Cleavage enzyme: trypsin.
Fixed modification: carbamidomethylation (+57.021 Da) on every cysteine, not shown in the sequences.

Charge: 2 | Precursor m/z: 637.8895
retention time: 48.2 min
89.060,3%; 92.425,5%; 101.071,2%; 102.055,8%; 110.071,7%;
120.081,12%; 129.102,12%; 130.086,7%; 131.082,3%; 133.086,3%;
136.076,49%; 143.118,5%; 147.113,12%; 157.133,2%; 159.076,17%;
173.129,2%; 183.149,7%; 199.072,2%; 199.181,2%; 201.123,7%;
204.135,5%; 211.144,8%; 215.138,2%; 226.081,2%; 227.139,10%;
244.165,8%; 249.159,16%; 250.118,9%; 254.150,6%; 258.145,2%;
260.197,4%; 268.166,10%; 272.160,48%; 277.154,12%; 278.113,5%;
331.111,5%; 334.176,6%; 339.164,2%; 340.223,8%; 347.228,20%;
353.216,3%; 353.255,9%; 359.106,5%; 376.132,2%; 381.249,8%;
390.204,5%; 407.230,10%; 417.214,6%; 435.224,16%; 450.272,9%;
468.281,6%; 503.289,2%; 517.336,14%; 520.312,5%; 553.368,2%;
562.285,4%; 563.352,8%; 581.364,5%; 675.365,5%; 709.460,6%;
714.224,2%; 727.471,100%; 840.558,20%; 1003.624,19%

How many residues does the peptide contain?
It has 12 residues.

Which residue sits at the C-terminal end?
Lysine (K).

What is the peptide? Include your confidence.
TGIYIPLGISLK
How sure: 99%

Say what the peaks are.
727.471 -> y7, 136.076 -> Imm-Y, 272.160 -> b3, 347.228 -> y3, 840.558 -> y8, 1003.624 -> y9, 159.076 -> b2, 249.159 -> int IY-CO, 435.224 -> b4, 517.336 -> y5, 129.102 -> y1-H2O, 277.154 -> int IY, 147.113 -> y1, 268.166 -> int PLG, 407.230 -> a4, 381.249 -> int IPLG, 211.144 -> int IP, 244.165 -> a3, 183.149 -> int IP-CO, 130.086 -> y1-NH3, 201.123 -> int IS, 417.214 -> b4-H2O, 468.281 -> int PLGIS, 709.460 -> y7-H2O, 334.176 -> int GIY, 254.150 -> b3-H2O, 581.364 -> int PLGISL, 260.197 -> y2, 131.082 -> a2, 173.129 -> int IS-CO, 258.145 -> int GIS